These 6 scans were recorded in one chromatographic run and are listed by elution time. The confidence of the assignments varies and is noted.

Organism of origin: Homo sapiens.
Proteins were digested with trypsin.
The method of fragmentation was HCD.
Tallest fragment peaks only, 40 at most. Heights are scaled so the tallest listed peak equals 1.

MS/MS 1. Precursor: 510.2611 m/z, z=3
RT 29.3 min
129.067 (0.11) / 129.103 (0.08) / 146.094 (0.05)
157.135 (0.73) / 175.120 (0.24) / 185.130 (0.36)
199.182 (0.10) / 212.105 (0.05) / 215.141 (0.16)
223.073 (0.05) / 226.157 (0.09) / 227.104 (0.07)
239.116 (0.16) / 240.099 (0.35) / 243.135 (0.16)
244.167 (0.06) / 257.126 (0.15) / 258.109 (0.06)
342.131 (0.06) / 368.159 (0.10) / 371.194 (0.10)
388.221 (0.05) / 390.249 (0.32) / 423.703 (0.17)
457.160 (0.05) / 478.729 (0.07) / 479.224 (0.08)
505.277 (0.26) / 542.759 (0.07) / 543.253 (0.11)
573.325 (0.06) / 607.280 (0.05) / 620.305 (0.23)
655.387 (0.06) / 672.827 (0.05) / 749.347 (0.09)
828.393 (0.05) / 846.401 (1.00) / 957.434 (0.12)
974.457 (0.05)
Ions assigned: 175.120 (y1 +R), 390.249 (y3 +SK), 505.277 (y4 +D), 620.305 (y5 +D), 749.347 (y6 +E), 846.401 (y7 +P), 423.703 (y7^2), 974.457 (y8 +Q), 672.827 (y11^2 +LQ(deam)Q), 185.130 (b2 +AL), 828.393 (y7-18), 957.434 (y8-17), 478.729 (y8-18^2), 479.224 (y8-17^2), 542.759 (y9-18^2), 543.253 (y9-17^2), 607.280 (y10-18^2), 157.135 (a2), 215.141 (internal LQ(deam)-28), 227.104 (internal PE), 243.135 (internal LQ(deam)), 257.126 (internal QQ), 258.109 (internal Q(deam)Q), 342.131 (internal PED), 371.194 (internal LQ(deam)Q), 457.160 (internal PEDD)
Proposed sequence: ALLQ(deam)QQPEDDSKR (prob. 55%); alternatively ALLQQ(deam)QPEDDSKR (prob. 40%)
Observed mass: 1527.761 Da

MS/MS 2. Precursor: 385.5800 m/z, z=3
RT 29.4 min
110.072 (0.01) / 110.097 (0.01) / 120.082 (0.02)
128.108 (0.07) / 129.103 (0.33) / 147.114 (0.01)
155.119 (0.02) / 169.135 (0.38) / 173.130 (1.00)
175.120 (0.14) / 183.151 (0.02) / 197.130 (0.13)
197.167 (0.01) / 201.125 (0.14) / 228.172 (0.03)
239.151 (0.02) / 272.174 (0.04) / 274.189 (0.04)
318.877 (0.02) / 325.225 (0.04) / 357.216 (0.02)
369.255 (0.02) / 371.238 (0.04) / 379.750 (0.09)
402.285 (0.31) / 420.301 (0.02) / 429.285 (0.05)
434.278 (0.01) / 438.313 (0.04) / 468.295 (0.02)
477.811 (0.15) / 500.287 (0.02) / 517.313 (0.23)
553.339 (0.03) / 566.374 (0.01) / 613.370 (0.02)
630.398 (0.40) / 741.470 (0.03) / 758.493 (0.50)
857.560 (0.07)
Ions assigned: 175.120 (y1 +R), 274.189 (y2 +V), 402.285 (y3 +K), 517.313 (y4 +D), 630.398 (y5 +I), 758.493 (y6 +K), 379.750 (y6^2), 857.560 (y7 +V), 429.285 (y7^2), 477.811 (y8^2 +P), 318.877 (y8^3), 201.125 (b2 +TV), 500.287 (y4-17), 613.370 (y5-17), 741.470 (y6-17), 371.238 (y6-17^2), 173.130 (a2), 169.135 (internal VP-28), 197.130 (internal VP), 228.172 (internal VK), 325.225 (internal PVK), 357.216 (internal KID), 438.313 (internal PVKI), 553.339 (internal PVKID)
Proposed sequence: TVPVKIDKVR (prob. 90%)
Error: -0.1 ppm
Observed mass: 1153.718 Da

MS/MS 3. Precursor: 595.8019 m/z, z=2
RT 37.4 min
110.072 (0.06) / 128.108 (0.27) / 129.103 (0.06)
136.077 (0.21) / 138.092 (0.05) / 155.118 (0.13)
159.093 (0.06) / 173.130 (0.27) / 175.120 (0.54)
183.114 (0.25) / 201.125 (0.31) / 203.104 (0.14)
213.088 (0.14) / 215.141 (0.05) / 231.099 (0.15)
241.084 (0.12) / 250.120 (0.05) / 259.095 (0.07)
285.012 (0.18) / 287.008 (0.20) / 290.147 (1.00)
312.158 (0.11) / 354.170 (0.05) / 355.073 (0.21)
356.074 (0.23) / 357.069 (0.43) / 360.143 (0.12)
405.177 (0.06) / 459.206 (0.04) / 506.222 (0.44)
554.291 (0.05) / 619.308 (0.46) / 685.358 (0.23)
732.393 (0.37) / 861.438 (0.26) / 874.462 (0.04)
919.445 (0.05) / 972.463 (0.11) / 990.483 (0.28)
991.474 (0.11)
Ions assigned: 175.120 (y1 +R), 290.147 (y2 +N(deam)), 405.177 (y3 +D), 506.222 (y4 +T), 619.308 (y5 +L), 732.393 (y6 +L), 861.438 (y7 +E), 990.483 (y8 +E), 201.125 (b2 +VT), 459.206 (b4 +EE), 972.463 (y8-18), 183.114 (b2-18), 312.158 (b3-18), 554.291 (b5-18), 173.130 (a2), 203.104 (internal TE-28), 213.088 (internal TE-18), 215.141 (internal LT), 231.099 (internal TE), 241.084 (internal EE-18), 259.095 (internal EE), 360.143 (internal TEE)
Proposed sequence: VTEELLTDN(deam)R (prob. 99%)
Error: +5.5 ppm
Observed mass: 1189.589 Da

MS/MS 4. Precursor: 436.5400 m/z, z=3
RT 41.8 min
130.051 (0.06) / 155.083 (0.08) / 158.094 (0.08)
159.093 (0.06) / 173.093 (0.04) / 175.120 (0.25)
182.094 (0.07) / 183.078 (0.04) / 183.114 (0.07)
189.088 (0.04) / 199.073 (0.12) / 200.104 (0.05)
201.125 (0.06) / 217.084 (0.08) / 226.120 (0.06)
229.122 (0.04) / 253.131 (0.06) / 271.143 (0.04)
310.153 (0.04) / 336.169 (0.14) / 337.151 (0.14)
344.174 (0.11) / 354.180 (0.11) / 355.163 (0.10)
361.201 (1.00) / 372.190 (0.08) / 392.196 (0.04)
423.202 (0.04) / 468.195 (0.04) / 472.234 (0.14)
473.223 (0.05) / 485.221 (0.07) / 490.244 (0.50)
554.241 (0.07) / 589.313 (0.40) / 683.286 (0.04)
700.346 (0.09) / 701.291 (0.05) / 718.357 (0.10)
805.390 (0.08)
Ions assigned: 175.120 (y1 +R), 361.201 (y2 +W), 490.244 (y3 +E), 589.313 (y4 +V), 718.357 (y5 +E), 805.390 (y6 +S), 200.104 (b2 +QA), 271.143 (b3 +A), 372.190 (b4 +T), 158.094 (y1-17), 344.174 (y2-17), 472.234 (y3-18), 700.346 (y5-18), 182.094 (b2-18), 183.078 (b2-17), 253.131 (b3-18), 354.180 (b4-18), 355.163 (b4-17), 485.221 (b5-18), 701.291 (b7-18), 155.083 (internal AT-18), 173.093 (internal AT), 189.088 (internal SE-28), 199.073 (internal SE-18), 201.125 (internal EV-28), 217.084 (internal SE), 229.122 (internal EV), 159.093 (imm(W))
Proposed sequence: QAATMSEVEWR (prob. 90%)
Error: +0.4 ppm
Observed mass: 1306.598 Da

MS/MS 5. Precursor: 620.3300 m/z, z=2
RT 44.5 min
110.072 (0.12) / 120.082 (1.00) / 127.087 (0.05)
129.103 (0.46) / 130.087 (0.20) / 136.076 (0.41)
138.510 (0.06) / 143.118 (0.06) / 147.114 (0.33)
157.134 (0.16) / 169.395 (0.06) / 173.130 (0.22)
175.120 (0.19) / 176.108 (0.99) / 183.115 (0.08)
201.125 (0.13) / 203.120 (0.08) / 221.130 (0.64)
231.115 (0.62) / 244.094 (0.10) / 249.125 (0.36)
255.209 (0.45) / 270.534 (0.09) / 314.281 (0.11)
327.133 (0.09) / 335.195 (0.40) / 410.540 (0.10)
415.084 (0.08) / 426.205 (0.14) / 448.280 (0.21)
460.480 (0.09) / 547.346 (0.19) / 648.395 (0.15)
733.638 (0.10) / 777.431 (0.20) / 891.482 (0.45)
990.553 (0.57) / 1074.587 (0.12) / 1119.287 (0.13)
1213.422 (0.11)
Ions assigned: 147.114 (y1 +K), 335.195 (y3 +ST), 448.280 (y4 +L), 547.346 (y5 +V), 648.395 (y6 +T), 777.431 (y7 +E), 891.482 (y8 +N), 990.553 (y9 +V), 249.125 (b2 +FT), 129.103 (y1-18), 130.087 (y1-17), 1074.587 (y10-17), 231.115 (b2-18), 221.130 (a2), 173.130 (internal TV-28), 183.115 (internal TV-18), 201.125 (internal TV), 244.094 (internal NE), 120.082 (imm(F))
Proposed sequence: FTVNETVLSTK via the M+1 peak (prob. 85%); alternatively FTVN(deam)ETVLSTK (prob. 5%)
Observed mass: 1238.645 Da (M+1 peak)

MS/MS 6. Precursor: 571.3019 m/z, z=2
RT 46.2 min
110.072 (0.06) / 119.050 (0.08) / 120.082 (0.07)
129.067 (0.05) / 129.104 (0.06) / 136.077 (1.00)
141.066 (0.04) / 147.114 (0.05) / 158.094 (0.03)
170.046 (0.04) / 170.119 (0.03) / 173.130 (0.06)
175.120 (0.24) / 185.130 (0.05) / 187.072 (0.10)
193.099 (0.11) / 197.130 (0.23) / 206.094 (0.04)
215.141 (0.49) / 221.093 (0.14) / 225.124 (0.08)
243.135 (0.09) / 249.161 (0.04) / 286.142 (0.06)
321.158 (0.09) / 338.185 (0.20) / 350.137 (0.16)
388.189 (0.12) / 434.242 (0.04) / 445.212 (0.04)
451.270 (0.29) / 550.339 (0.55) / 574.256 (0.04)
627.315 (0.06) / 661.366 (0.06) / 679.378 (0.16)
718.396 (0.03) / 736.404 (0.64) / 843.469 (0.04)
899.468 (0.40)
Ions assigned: 175.120 (y1 +R), 338.185 (y2 +Y), 451.270 (y3 +L), 550.339 (y4 +V), 679.378 (y5 +Q(deam)), 736.404 (y6 +G), 899.468 (y7 +Y), 243.135 (b2 +EL), 158.094 (y1-17), 321.158 (y2-17), 434.242 (y3-17), 225.124 (b2-18), 388.189 (b3-18), 445.212 (b4-18), 574.256 (b5-18), 215.141 (a2), 187.072 (internal GQ(deam)), 193.099 (internal YG-28), 221.093 (internal YG), 286.142 (internal GQ(deam)V), 350.137 (internal YGQ(deam)), 136.077 (imm(Y))
Proposed sequence: ELYGQ(deam)VLYR (prob. 99%)
Error: +6.8 ppm
Observed mass: 1140.589 Da